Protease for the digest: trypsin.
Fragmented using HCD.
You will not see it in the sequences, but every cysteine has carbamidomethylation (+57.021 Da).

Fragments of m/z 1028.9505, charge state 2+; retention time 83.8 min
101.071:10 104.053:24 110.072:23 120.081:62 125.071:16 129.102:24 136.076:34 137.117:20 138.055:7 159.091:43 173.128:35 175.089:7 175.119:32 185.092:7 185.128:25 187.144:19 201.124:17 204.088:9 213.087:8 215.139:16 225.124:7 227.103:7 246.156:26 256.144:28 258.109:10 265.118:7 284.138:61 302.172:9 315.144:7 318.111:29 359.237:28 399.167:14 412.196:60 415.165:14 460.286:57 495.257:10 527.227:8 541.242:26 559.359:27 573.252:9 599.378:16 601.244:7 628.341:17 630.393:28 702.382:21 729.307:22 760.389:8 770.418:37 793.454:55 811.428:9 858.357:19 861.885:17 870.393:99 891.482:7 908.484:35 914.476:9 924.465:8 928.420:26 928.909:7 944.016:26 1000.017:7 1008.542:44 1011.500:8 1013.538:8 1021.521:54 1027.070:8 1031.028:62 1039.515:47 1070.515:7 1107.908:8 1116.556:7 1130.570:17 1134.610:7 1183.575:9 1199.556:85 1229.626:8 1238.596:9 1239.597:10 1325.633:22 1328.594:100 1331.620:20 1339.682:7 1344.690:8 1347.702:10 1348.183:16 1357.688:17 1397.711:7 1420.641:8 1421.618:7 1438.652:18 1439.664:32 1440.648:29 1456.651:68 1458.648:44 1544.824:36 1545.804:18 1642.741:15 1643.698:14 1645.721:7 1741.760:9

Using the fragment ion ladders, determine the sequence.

The precursor at m/z 1028.9505 with charge 2+ has a neutral mass of 2055.886 Da.

y series | from C-terminus | start H2O + H+ (19.018):
y1 175.119: +156.101 = R
y2 246.156: +71.037 = A
y3 359.237: +113.081 = L/I
y4 460.286: +101.049 = T
y5 559.359: +99.073 = V
y6 630.393: +71.034 = A
y7 793.454: +163.061 = Y
y8 908.484: +115.030 = D
y9 1039.515: +131.031 = M
y10 1199.556: +160.041 = C(+57.02)
y11 1328.594: +129.038 = E
y12 1456.651: +128.057 = Q
y13 1642.741: +186.090 = W
Taking the last y ion from MH+ leaves 414.15 = an unassigned stretch

Start at 1.007 (a proton) and follow the b series from the N-terminus:
b(n) 318.111: +317.104 = perhaps M + W (order unknown)
b(n) 415.165: +97.054 = P
b(n) 601.244: +186.079 = W
b(n) 729.307: +128.063 = Q
b(n) 858.357: +129.050 = E

From these steps alone: (317.104 Da)PWQECMDYAVTLAR. Mass does not tell L from I, so L stands for either.

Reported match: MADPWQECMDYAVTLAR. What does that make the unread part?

The gap of 317.104 is MAD, calculated 317.105.
Whole peptide: calculated 2055.885 Da, measured 2055.886.

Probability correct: 99%
Ions assigned: 175.119 (y1) | 246.156 (y2) | 359.237 (y3) | 460.286 (y4) | 559.359 (y5) | 630.393 (y6) | 793.454 (y7) | 908.484 (y8) | 1039.515 (y9) | 1199.556 (y10) | 1328.594 (y11) | 1456.651 (y12) | 1642.741 (y13) | 870.393 (y14²⁺) | 318.111 (b3) | 415.165 (b4) | 601.244 (b5) | 729.307 (b6) | 858.357 (b7) | 1021.521 (y9-H2O) | 1438.652 (y12-H2O) | 861.885 (y14-NH3²⁺) | 175.089 (a2) | 573.252 (a5) | 173.128 (int VT-CO) | 185.092 (int DP-CO) | 185.128 (int LA) | 187.144 (int TL-CO) | 201.124 (int VT) | 213.087 (int DP) | 215.139 (int TL) | 256.144 (int PW-CO) | 258.109 (int QE) | 284.138 (int PW) | 315.144 (int WQ) | 399.167 (int DPW) | 412.196 (int PWQ) | 527.227 (int DPWQ) | 541.242 (int PWQE) | 101.071 (imm. Q) | 104.053 (imm. M) | 136.076 (imm. Y) | 159.091 (imm. W)